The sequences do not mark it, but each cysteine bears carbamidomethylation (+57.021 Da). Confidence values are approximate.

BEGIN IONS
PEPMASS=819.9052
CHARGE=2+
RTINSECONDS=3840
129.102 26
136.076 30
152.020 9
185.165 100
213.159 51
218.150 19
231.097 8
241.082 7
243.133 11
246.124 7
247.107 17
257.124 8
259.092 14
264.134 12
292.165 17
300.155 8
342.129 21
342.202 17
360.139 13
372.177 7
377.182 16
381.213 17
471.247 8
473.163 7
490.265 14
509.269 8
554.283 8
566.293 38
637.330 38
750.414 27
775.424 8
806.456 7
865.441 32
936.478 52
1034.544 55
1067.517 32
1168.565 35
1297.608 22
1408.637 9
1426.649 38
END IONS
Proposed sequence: VIEETMADIAGQYKA
Est. probability: 99%
Could also be: none
Modifications: none | Molecular formula: C71H115N17O25S | Intensity explained: 80% | Bonds covered: 12 of 14 | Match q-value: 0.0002 | Stretches of unproven order: V1-I2, K14-A15
Identified fragments: a2 = 185.165, y9 = 936.478, b2 = 213.159, y13 = 1426.649, y5 = 566.293, y6 = 637.330, y11 = 1168.565, y10 = 1067.517, y8 = 865.441, imm. Y = 136.076, y7 = 750.414, y12 = 1297.608, internal EET-H2O = 342.129, y2 = 218.150, internal YK = 292.165, y3 = 381.213, b3 = 342.202, internal EE = 259.092, internal EET = 360.139, internal IE = 243.133, y13-H2O = 1408.637, internal AGQ = 257.124, b5-H2O = 554.283, internal ADI = 300.155, internal ET = 231.097, y4 = 509.269, b4 = 471.247, internal IEE = 372.177, internal EE-H2O = 241.082

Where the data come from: Species: Segatella baroniae B14. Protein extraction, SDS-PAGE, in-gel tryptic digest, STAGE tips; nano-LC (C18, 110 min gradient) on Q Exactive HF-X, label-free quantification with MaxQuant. The sample: strain: B14; material: cells; medium: M2-B. The proteins were cleaved with trypsin. Fragmentation method: HCD.